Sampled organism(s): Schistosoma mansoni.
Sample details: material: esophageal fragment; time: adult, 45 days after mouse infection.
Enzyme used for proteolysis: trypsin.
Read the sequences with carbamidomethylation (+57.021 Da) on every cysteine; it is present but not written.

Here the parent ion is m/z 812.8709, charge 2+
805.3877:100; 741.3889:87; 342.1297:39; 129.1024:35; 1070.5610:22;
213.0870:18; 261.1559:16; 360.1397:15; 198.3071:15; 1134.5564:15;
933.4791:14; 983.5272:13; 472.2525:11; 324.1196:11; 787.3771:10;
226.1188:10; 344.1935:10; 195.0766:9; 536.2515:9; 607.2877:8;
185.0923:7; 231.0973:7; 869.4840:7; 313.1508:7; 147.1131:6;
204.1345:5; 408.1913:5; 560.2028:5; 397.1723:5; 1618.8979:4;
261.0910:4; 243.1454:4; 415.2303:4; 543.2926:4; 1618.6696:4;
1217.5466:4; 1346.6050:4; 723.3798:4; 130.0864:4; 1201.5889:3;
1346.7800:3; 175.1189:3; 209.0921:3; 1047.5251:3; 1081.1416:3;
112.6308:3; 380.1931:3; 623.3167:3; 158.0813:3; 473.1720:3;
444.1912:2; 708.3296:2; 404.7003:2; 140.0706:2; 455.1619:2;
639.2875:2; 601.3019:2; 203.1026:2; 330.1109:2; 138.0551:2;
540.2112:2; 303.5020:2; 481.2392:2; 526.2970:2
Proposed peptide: ETEMSNKPTAGAM(ox)GGK
How sure: 0.99
Modified residues: oxidation on M13
Measured neutral mass: 1623.727 Da
Order not fixed by the main ion series: E1-T2, G11-A12
Identified fragments:
| m/z | ion |
|---|---|
| 147.11 | y1 |
| 204.13 | y2 |
| 261.16 | y3 |
| 408.19 | y4 |
| 536.25 | y6 |
| 607.29 | y7 |
| 708.33 | y8 |
| 805.39 | y9 |
| 933.48 | y10 |
| 1047.53 | y11 |
| 1134.56 | y12 |
| 231.10 | b2 |
| 360.14 | b3 |
| 1217.55 | b12 |
| 129.10 | y1-H2O |
| 130.09 | y1-NH3 |
| 243.15 | y3-H2O |
| 344.19 | y4-CH4SO |
| 415.23 | y5-CH4SO |
| 472.25 | y6-CH4SO |
| 543.29 | y7-CH4SO |
| 741.39 | y9-CH4SO |
| 787.38 | y9-H2O |
| 869.48 | y10-CH4SO |
| 983.53 | y11-CH4SO |
| 1070.56 | y12-CH4SO |
| 213.09 | b2-H2O |
| 342.13 | b3-H2O |
| 473.17 | b4-H2O |
| 560.20 | b5-H2O |
| 203.10 | a2 |
| 261.09 | int(EM) |